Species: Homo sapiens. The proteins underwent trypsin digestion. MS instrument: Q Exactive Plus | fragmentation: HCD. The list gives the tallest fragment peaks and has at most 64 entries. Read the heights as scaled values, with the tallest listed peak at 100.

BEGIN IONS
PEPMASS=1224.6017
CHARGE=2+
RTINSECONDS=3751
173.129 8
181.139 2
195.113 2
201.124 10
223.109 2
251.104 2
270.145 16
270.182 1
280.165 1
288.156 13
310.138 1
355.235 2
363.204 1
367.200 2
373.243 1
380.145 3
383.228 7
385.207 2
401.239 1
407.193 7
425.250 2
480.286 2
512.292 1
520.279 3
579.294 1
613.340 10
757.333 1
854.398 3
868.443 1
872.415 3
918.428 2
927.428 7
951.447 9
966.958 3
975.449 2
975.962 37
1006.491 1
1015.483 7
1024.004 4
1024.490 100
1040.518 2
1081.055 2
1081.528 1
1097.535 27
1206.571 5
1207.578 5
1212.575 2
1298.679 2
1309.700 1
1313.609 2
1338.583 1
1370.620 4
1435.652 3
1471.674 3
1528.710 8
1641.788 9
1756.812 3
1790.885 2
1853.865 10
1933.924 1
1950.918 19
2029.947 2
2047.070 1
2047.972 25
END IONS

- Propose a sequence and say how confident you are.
  TVSLPPPDLGTGTDGPAGSDTSPFR(+6)
P(correct): 0.99

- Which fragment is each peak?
  y21^2 (1024.490); y20^2 (975.962); y11 (1097.535); y21 (2047.972); y20 (1950.918); b3-H2O (270.145); b3 (288.156); b2 (201.124); y5 (613.340); y19 (1853.865); y17 (1641.788); y16 (1528.710); a2 (173.129); y21-H2O^2 (1015.483); int(PPPD) (407.193); b4-H2O (383.228); y19^2 (927.428); y14 (1370.620); int(PPPDL) (520.279); y8 (872.415); y20-H2O^2 (966.958); y18 (1756.812); y15 (1471.674); y1 (181.139); y10 (1040.518); y21-H2O (2029.947); y13 (1313.609); b5-H2O (480.286); int(PP) (195.113); y19-H2O^2 (918.428); y4 (512.292); int(PPD) (310.138); a4 (373.243); b4 (401.239)

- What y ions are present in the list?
  y1, y4, y5, y8, y10, y11, y13, y14, y15, y16, y17, y18, y19, y20 and y21.

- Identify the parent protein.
  tRNA (adenine(58)-N(1))-methyltransferase catalytic subunit TRMT61A (TRMT61A, Q96FX7), residues 242 to 266.

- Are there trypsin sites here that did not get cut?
  Count: 0.